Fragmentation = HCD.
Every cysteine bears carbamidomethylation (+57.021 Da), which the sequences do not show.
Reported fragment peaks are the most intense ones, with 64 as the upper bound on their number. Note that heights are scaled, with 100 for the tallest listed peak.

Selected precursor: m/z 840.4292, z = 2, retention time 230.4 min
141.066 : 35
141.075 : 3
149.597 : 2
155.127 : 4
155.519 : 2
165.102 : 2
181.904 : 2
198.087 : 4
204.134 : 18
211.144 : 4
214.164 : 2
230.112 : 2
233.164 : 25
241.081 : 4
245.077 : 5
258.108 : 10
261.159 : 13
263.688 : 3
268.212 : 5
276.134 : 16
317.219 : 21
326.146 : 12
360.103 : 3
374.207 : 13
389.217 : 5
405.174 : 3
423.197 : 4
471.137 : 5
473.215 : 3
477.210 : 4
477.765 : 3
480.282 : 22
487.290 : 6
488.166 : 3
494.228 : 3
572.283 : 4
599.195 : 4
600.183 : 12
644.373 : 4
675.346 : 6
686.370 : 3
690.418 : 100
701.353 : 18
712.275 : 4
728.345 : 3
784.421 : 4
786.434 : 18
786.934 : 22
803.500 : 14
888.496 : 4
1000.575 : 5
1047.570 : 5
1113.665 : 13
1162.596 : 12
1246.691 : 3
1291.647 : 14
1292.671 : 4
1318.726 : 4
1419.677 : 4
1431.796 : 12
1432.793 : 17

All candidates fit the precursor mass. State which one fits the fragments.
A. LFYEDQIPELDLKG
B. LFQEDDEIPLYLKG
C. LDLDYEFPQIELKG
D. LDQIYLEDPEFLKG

Answer: B
b and y ion matches: 4 for A, 10 for B, 2 for C and 2 for D.

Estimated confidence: high, 99%
Peak identities:
- y2+, 204.134
- internal IP, 211.144
- internal QE-CO, 230.112
- a2+, 233.164
- internal ED, 245.077
- internal QE, 258.108
- b2+, 261.159
- internal FQ, 276.134
- y3+, 317.219
- internal EDD, 360.103
- internal PLY, 374.207
- b3+, 389.217
- internal FQE, 405.174
- y4+, 480.282
- internal IPLY, 487.290
- y6+, 690.418
- y12-H2O++, 701.353
- y7+, 803.500
- y9+, 1047.570
- y10+, 1162.596
- y11+, 1291.647